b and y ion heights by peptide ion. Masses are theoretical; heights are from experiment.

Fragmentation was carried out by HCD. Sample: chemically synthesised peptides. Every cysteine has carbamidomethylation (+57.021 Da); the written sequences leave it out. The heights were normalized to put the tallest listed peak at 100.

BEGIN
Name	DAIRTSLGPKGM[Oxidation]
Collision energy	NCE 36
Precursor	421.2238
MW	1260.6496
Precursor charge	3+
         m/z Relative (%)   annotation
--------------------------------------
     814.442            4           b8
     806.408            1           y8
     757.420            4           b7
     705.360            1           y7
     644.336           53           b6
     618.328           10           y6
     573.819            6        y11²⁺
     557.304            9           b5
     548.809            1        b11²⁺
     538.300           56        y10²⁺
     520.298            1        b10²⁺
     505.244          100           y5
     481.758           21         y9²⁺
     456.257           14           b4
     448.222           72           y4
     379.214            1         b7²⁺
     351.170           34           y3
     322.672            5         b6²⁺
     309.668            3         y6²⁺
     253.126           21         y5²⁺
     228.632            4         b4²⁺
     224.615           52         y4²⁺
     223.075           26           y2
     187.071           44           b2
     166.053           25           y1
END

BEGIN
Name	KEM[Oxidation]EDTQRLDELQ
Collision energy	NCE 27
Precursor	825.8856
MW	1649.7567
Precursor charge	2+
         m/z Relative (%)   annotation
--------------------------------------
    1522.669            6          y12
    1504.695            4          b12
    1393.626            9          y11
    1262.568            6          b10
    1246.591            8          y10
    1117.548           12           y9
    1002.521           21           y8
     901.474            4           y7
     773.415            6           y6
     761.838           11        y12²⁺
     752.851          100        b12²⁺
     696.309           47        b11²⁺
     649.250           14           b5
     631.788           31        b10²⁺
     574.274            4         b9²⁺
     534.223            3           b4
     504.230            3           y4
     405.180            5           b3
     389.203            3           y3
     260.160           12           y2
     258.145            4           b2
     147.076           30           y1
END

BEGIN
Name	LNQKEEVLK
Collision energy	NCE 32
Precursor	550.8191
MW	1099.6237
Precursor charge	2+
         m/z Relative (%)   annotation
--------------------------------------
     987.547            9           y8
     954.525            8           b8
     873.504           23           y7
     841.441           19           b7
     745.445           32           y6
     742.373           11           b6
     617.350           30           y5
     613.330            5           b5
     494.277          100         y8²⁺
     488.308           13           y4
     484.288            3           b4
     437.256           14         y7²⁺
     421.224            3         b7²⁺
     373.226            5         y6²⁺
     371.690            2         b6²⁺
     359.265           14           y3
     356.193           12           b3
     260.197           39           y2
     228.134           38           b2
     147.113           69           y1
END

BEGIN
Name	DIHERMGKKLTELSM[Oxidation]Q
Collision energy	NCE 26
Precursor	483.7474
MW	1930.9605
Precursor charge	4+
         m/z Relative (%)   annotation
--------------------------------------
     819.935           20        b14²⁺
     776.419           10        b13²⁺
     719.877            6        b12²⁺
     606.318            5        y15³⁺
     595.971           90        b15³⁺
     568.624           34        y14³⁺
     548.290           10         b9²⁺
     547.300           80         y9²⁺
     546.959          100        b14³⁺
     517.949           24        b13³⁺
     480.254           20        b12³⁺
     437.240           11        b11³⁺
     403.557            5        b10³⁺
     366.177            5           b3
     326.164            4         b5²⁺
     294.112            6           y2
     229.118           13           b2
     147.076           87           y1
END

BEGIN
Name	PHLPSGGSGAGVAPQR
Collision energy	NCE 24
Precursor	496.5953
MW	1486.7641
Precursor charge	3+
         m/z Relative (%)   annotation
--------------------------------------
    1088.548            2          b13
    1017.511            6          b12
     918.443           46          b11
     861.421           15          b10
     790.384           44           b9
     755.416            7           y8
     733.363            7           b8
     698.394            7           y7
     646.331            7           b7
     627.357           83           y6
     589.309            2           b6
     570.791            3        y13²⁺
     570.336           22           y5
     544.778            8        b13²⁺
     509.259           15        b12²⁺
     471.267          100           y4
     459.725           31        b11²⁺
     431.214           16        b10²⁺
     400.230           66           y3
     395.696           39         b9²⁺
     378.212            1         y8²⁺
     367.185            4         b8²⁺
     349.701            3         y7²⁺
     348.203            5           b3
     323.669            1         b7²⁺
     314.182            3         y6²⁺
     303.178            1           y2
     285.672            3         y5²⁺
     236.137           11         y4²⁺
     235.119           11           b2
     200.619           10         y3²⁺
     175.119            3           y1
END

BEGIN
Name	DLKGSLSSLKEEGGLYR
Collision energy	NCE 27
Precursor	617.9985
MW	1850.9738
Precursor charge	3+
         m/z Relative (%)   annotation
--------------------------------------
     951.489           10           y8
     901.499            6           b9
     823.394           27           y7
     812.439           35        y15²⁺
     788.415            3           b8
     748.391          100        y14²⁺
     719.880            9        y13²⁺
     701.383            2           b7
     694.352           15           y6
     676.364            6        y12²⁺
     644.343            9        b12²⁺
     619.822            7        y11²⁺
     579.822            8        b11²⁺
     565.309           17           y5
     532.790            4         y9²⁺
     508.288            3           y4
     501.267            3           b5
     476.248           16         y8²⁺
     338.182            3           y2
     229.118            9           b2
     175.119           10           y1
END

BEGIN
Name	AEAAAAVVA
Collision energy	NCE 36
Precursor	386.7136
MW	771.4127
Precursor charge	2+
         m/z Relative (%)   annotation
--------------------------------------
     683.372           13           b8
     485.235           36           b6
     414.198           89           b5
     343.161           65           b4
     272.124          100           b3
     201.087           69           b2
     189.123           48           y2
END

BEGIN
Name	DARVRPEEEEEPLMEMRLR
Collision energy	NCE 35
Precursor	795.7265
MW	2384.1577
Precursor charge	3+
         m/z Relative (%)   annotation
--------------------------------------
    1082.522            4           b9
    1049.488            4        b17²⁺
    1045.565           21           y8
    1022.004            5        y16²⁺
     971.438            6        b16²⁺
     905.917           22        b15²⁺
     894.419           23        y14²⁺
     841.396           14        b14²⁺
     835.428           11           y6
     824.437            3           b7
     781.371           13        y12²⁺
     775.876           17        b13²⁺
     719.334           12        b12²⁺
     716.850           10        y11²⁺
     704.387           16           y5
     670.807           59        b11²⁺
     652.328           20        y10²⁺
     606.286           36        b10²⁺
     598.342            7           b5
     587.807           23         y9²⁺
     575.345           20           y4
     541.765           23         b9²⁺
     523.286          100         y8²⁺
     477.244           21         b8²⁺
     444.304            2           y3
     442.241            4           b4
     418.217            4         y6²⁺
     412.722           19         b7²⁺
     352.697            2         y5²⁺
     343.172           13           b3
     299.675           13         b5²⁺
     288.176           17         y4²⁺
     187.071            9           b2
     175.119           67           y1
END

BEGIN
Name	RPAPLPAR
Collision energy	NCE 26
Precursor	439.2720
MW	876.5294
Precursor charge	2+
         m/z Relative (%)   annotation
--------------------------------------
     721.436          100           y7
     703.425           40           b7
     624.383           11           y6
     553.346           15           y5
     535.335           42           b5
     361.221           11         y7²⁺
     343.209            5           y3
     325.198            6           b3
     316.698            3         b6²⁺
     277.176            6         y5²⁺
     254.161            4           b2
     175.119           52           y1
END